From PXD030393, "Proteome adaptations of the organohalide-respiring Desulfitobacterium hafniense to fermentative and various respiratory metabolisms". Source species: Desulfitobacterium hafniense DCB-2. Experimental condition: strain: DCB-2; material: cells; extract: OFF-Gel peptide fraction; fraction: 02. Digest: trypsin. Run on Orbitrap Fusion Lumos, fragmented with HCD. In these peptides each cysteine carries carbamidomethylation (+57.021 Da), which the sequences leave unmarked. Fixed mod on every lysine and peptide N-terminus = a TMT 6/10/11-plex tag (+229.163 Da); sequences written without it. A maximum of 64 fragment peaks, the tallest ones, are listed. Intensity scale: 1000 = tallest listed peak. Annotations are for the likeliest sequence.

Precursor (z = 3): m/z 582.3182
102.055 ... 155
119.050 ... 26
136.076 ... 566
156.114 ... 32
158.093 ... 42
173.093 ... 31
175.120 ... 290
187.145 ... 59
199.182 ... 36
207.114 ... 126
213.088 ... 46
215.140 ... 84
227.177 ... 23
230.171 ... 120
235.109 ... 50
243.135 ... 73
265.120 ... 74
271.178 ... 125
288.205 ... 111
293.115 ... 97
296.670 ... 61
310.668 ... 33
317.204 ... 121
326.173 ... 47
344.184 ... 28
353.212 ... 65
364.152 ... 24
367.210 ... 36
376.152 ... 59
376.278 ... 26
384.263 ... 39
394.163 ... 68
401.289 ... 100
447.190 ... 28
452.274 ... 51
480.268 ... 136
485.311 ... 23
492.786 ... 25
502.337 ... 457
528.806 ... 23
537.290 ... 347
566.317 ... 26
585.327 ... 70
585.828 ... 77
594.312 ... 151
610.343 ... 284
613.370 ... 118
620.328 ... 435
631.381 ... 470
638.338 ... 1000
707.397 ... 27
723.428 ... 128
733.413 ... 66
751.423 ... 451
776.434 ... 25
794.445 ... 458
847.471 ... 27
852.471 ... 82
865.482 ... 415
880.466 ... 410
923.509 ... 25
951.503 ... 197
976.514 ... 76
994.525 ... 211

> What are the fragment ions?
175.120 = y1 +R, 288.205 = y2 +I, 401.289 = y3 +L, 502.337 = y4 +T, 631.381 = y5 +E, 794.445 = y6 +Y, 865.482 = y7 +A, 994.525 = y8 +E, 317.204 = b1 +S, 480.268 = b2 +Y, 537.290 = b3 +G, 638.338 = b4 +T, 751.423 = b5 +L, 880.466 = b6 +E, 951.503 = b7 +A, 158.093 = y1-NH3, 271.178 = y2-NH3, 384.263 = y3-NH3, 485.311 = y4-NH3, 613.370 = y5-H2O, 776.434 = y6-H2O, 847.471 = y7-H2O, 976.514 = y8-H2O, 620.328 = b4-H2O, 733.413 = b5-H2O, 452.274 = a2, 610.343 = a4, 723.428 = a5, 852.471 = a6, 923.509 = a7, 187.145 = int TL-CO, 199.182 = int LI-CO, 207.114 = int AY-CO, 215.140 = int TL, 227.177 = int LI, 235.109 = int AY, 243.135 = int LE, 265.120 = int YE-CO, 293.115 = int YE, 326.173 = int TLE-H2O, 344.184 = int TLE, 364.152 = int EAY, 376.152 = int YET-H2O, 394.163 = int YET, 102.055 = immonium E, 136.076 = immonium Y, 230.171 = tag ion

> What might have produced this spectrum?
SYGTLEAYETLIR (confidence 99%)

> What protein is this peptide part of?
MotA/TolQ/ExbB proton channel (Dhaf_4199, B8FTW4), residues 71 to 83.

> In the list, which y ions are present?
y1, y2, y3, y4, y5, y6, y7 and y8.

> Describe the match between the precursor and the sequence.
m/z calculated: 582.3155. Resulting error: +4.7 ppm.

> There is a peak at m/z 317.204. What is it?
m/z 317.204 corresponds to b1, i.e. the first residue (S), charge 1+.